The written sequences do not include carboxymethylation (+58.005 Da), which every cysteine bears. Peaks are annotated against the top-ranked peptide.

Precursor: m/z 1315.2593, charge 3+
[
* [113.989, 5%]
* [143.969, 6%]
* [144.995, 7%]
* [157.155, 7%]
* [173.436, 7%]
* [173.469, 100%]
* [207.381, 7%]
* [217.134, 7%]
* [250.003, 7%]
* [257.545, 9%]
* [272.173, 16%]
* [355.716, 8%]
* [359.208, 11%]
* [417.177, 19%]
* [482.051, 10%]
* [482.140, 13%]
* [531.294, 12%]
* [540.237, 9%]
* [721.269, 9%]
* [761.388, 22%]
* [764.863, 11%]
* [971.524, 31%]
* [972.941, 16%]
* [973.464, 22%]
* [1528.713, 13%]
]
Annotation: y2 = 272.173, y3 = 359.208, int(PFGD) = 417.177, y5 = 531.294, y7 = 761.388, y14++ = 764.863, y9 = 971.524, y18++ = 972.941, y14 = 1528.713
Possible identities:
- DLATVNSNPFDDPDAAELNPFGDPDSEEPITETASPR: weak
Precursor neutral mass: 3942.756 Da

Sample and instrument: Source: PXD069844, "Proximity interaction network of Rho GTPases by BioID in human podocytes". The sample is from Homo sapiens. Conditions of this sample: material: immortalized podocytes, streptavidin pulldown; treatment: BioID bait Rac1; genotype: wild type. Digestion: trypsin. Note that the instrument was Orbitrap Fusion.